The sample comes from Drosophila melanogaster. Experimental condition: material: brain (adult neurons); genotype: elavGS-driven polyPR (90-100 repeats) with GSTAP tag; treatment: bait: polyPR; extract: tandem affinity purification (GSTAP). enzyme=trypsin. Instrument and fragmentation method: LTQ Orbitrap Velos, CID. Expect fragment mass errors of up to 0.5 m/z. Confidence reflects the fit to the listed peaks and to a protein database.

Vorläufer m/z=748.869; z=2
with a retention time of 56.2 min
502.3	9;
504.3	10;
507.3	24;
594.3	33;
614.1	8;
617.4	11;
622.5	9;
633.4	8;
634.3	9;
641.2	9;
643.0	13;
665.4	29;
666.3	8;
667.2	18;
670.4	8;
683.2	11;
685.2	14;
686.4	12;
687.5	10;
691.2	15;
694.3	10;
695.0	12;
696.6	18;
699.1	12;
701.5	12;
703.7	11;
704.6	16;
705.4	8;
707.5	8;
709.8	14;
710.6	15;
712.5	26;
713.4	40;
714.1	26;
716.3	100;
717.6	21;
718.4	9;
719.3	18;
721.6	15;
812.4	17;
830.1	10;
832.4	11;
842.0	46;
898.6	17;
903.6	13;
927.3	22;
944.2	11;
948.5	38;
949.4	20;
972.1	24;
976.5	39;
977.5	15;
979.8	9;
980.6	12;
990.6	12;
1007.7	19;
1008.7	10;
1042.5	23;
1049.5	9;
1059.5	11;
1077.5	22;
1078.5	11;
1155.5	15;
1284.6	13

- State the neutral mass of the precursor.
  1495.723 Da, which is the difference m/z − 1.00728 multiplied by 2.

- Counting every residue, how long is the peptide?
  It has 14 residues.

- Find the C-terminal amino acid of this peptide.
  R = arginine.

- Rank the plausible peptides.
  1. LVELDDFASGTSSR	strong

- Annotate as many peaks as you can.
  507.3	y5
594.3	y6
643.0	y12++
665.4	y7
666.3	y7 13C
812.4	y8
832.4	b7
903.6	b8
927.3	y9
990.6	b9
1042.5	y10
1155.5	y11
1284.6	y12

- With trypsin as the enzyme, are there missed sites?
  None were missed.

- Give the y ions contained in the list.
  y5, y6, y7, y8, y9, y10, y11 and y12.